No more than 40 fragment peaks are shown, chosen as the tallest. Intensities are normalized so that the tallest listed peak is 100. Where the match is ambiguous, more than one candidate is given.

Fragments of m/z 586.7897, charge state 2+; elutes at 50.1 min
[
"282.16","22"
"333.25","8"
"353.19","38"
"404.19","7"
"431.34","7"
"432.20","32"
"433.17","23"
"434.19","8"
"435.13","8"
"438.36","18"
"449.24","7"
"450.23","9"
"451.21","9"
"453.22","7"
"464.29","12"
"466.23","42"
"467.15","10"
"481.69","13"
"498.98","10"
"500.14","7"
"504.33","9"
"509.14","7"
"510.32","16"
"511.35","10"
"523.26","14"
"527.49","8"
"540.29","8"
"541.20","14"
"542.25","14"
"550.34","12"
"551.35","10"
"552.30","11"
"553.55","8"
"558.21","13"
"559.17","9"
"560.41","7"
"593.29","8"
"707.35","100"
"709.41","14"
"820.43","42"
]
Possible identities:
1. [Gln->pyro-Glu]-QVAAINEMSAR (confidence 0.99)
Modified residues: cyclisation to pyroglutamate on the N-terminus
Chemical formula: C48H81N15O17S
Precursor error: -0.6 ppm
Cleavages seen: 6 of 10
Interpreted peaks: 282.16 is b3 | 333.25 is y3 | 353.19 is b4 | 449.24 is b5-NH3 | 464.29 is y4 | 466.23 is b5 | 467.15 is b5 isotope | 552.30 is a6 | 593.29 is y5 | 707.35 is y6 | 709.41 is b7 | 820.43 is y7

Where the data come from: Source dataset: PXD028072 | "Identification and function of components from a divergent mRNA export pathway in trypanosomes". Sample: Trypanosoma cruzi Dm28c. The proteins had been digested by trypsin. Instrument = LTQ Orbitrap XL ETD. MS2 resolution: low (0.5 m/z tolerance).